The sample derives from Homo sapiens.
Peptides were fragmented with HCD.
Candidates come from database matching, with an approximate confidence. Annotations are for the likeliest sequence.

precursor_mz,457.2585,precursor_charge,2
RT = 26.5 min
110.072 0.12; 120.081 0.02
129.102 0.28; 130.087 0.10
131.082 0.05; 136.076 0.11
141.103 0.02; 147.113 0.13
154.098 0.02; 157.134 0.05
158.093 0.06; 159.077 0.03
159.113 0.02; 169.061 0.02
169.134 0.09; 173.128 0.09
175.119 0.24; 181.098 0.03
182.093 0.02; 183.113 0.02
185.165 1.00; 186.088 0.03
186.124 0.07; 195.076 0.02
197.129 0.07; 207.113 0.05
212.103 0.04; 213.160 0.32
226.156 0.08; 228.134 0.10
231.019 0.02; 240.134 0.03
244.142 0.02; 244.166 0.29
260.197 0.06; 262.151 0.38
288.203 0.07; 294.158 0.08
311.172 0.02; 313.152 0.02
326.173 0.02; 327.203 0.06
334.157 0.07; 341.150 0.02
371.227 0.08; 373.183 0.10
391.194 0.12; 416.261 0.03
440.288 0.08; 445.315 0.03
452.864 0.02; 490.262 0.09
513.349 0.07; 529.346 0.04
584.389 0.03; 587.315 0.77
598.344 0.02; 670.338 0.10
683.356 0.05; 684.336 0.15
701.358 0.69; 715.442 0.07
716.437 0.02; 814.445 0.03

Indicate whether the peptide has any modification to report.
The answer is no.

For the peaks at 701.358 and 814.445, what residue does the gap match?
Gap 113.087: leucine or isoleucine (L/I), residue mass 113.084.

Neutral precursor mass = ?
Subtract 1.00728 from the m/z and multiply the result by 2: 912.502 Da.

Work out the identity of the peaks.
158.093 is y1-NH3, 169.134 is internal-PV-CO, 175.119 is y1, 185.165 is a2, 197.129 is internal-PV, 212.103 is internal-NP, 213.160 is b2, 228.134 is internal-IN, 244.142 is y2-H2O, 262.151 is y2, 294.158 is y5 2+, 311.172 is internal-NPV, 326.173 is internal-PVE, 327.203 is b3, 373.183 is y3-H2O, 391.194 is y3, 490.262 is y4, 587.315 is y5, 684.336 is y6-NH3, 701.358 is y6, 814.445 is y7

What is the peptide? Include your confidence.
VINPVESR
Match probability: 99%
Also possible: none in contention

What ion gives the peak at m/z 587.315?
Identity of m/z 587.315: y5 - the last 5 residues (PVESR), charge 1+.